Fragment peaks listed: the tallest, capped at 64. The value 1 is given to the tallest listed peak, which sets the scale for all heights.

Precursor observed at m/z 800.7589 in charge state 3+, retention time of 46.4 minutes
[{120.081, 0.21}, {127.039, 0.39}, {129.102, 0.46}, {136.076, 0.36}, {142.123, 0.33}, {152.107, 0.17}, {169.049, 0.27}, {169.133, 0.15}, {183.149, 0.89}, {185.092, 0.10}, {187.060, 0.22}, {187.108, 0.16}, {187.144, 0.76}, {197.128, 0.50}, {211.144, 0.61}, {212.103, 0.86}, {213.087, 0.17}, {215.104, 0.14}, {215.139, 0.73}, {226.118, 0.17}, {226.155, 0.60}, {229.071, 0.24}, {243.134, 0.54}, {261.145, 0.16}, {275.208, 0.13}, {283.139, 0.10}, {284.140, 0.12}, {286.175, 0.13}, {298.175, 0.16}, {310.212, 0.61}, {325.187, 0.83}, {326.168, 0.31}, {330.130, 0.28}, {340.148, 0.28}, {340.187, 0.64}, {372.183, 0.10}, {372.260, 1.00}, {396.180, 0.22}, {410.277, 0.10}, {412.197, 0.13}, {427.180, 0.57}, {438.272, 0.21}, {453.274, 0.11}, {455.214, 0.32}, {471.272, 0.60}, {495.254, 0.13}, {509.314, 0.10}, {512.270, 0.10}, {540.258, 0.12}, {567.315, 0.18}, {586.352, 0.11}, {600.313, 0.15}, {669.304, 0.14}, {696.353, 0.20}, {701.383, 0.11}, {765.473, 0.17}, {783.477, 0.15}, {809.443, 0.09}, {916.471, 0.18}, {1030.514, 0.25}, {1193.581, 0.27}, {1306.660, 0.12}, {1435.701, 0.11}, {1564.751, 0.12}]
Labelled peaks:
- y2 +KK, 275.208
- y3 +P, 372.260
- y5 +DV, 586.352
- y6 +D, 701.383
- y8 +SQ, 916.471
- y9 +N, 1030.514
- y10 +Y, 1193.581
- y11 +L, 1306.660
- y12 +E, 1435.701
- y13 +E, 1564.751
- b2 +LT, 215.139
- y1-H2O, 129.102
- b2-H2O, 197.128
- b3-H2O, 310.212
- a2, 187.144
- int APN, 283.139
- int TIA, 286.175
- int PNL, 325.187
- int DDV, 330.130
- int DDVP, 427.180
- int PNLL, 438.272
- int PNLLE, 567.315
- int PNLLEE, 696.353
- Imm-Y, 136.076
Putative IDs:
1. LTIAPNLLEELYNSQDDVPKK	99%
Mass error: -1.5 ppm
Matched intensity: 44%
Bonds covered: 11 of 20
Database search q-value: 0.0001
Protein: Transaldolase (AA0117_g5183, A0A177DIQ1)
Specificity: one end was not made by the enzyme
Stretches of unproven order: L1-T2, I3-L8, S14-Q15, D17-V18

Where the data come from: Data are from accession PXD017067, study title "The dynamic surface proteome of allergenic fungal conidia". Digestion was done with trypsin. Note that the instrument was Q Exactive.